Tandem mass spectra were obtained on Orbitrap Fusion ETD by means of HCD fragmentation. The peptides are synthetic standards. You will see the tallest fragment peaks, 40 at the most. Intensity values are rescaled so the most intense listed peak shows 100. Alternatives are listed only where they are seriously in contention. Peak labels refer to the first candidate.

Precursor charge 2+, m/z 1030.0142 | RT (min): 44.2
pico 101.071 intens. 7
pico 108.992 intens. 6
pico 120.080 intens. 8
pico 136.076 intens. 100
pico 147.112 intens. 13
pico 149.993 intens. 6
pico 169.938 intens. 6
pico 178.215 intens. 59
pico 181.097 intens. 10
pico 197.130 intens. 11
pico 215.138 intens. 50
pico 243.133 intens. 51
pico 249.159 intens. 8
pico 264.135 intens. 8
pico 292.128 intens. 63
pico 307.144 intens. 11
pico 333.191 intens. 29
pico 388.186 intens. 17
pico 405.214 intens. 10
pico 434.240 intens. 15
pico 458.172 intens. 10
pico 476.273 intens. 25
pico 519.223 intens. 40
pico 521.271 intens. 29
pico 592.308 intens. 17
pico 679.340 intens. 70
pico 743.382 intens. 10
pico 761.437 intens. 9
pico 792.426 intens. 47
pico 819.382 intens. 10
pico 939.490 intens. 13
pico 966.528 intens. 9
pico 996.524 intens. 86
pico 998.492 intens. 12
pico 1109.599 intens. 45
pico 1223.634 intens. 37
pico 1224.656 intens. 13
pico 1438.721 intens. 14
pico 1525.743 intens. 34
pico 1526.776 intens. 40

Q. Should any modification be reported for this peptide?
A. None to report.

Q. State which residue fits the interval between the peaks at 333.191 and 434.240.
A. Measured gap 101.049 versus residue mass 101.048: a match to threonine (T).

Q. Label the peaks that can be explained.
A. y1 +K (147.112) | y2 +W (333.191) | y3 +T (434.240) | y4 +S (521.271) | y5 +A (592.308) | y6 +S (679.340) | y7 +I (792.426) | y8 +F (939.490) | y9 +G (996.524) | y10 +L (1109.599) | y11 +N (1223.634) | y13 +SQ (1438.721) | y14 +S (1525.743) | b2 +EL (243.133) | b3-H2O (388.186) | a2 (215.138) | int(YQ-CO) (264.135) | int(YQ) (292.128) | int(LYQ) (405.214) | imm Q (101.071) | imm F (120.080) | imm Y (136.076) | y11 M+1 (1224.656)

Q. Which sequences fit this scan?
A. ELYQSSQNLGFISASTWK
Confidence: firm, 99%

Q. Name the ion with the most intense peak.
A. Ion: imm Y. m/z: 136.076. Corresponds to the immonium ion of tyrosine.

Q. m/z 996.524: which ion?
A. The peak at m/z 996.524 comes from y9, that is, the last 9 residues (GFISASTWK), charge 1+.

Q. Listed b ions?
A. b2.